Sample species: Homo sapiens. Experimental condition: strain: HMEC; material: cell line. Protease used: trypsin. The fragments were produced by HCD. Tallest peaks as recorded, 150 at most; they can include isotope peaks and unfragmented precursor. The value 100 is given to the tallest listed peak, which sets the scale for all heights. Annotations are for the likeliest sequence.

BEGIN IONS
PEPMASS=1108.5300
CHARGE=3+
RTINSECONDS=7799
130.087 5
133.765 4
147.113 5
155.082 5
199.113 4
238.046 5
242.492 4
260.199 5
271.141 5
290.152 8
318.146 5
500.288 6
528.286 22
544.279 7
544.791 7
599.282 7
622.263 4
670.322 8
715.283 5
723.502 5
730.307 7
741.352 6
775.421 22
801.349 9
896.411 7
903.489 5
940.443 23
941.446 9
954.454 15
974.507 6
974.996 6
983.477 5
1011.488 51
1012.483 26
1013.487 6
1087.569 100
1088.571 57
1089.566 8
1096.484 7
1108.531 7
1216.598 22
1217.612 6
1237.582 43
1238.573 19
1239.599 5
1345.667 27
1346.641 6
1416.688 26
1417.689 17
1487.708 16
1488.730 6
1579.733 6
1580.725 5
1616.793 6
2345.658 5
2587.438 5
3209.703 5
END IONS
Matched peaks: 147.113 -> y1, 260.199 -> y2, 775.421 -> y7, 903.489 -> y9, 1087.569 -> y11, 544.279 -> y11++, 1216.598 -> y12, 1345.667 -> y13, 1416.688 -> y14, 1487.708 -> y15, 528.286 -> b5, 940.443 -> b9, 1011.488 -> b10, 1237.582 -> b12, 1579.733 -> b16, 130.087 -> y1-NH3, 500.288 -> a5, 155.082 -> internal PG, 271.141 -> internal AQA, 318.146 -> internal PGY, 941.446 -> b9 iso1, 1012.483 -> b10 iso1, 1013.487 -> b10 iso2, 1088.571 -> y11 iso1, 1089.566 -> y11 iso2, 1217.612 -> y12 iso1, 1417.689 -> y14 iso1, 1580.725 -> b16 iso1
Call: PLPGYPDAEAPEPSSAGAQAAEEPSGAGSEELIK via the M+1 peak
Est. probability: 0.75
Alternative assignments: PLPGYPDAEAPEPSSAGAQ[Deamidated]AAEEPSGAGSEELIK 0.15
Deamidation and a 13C precursor both add about 1 Da.
Protein match: Caveolae-associated protein 1 (CAVIN1, Q6NZI2); Residues: 12-45; Measured neutral mass: 3322.568 Da (M+1 peak)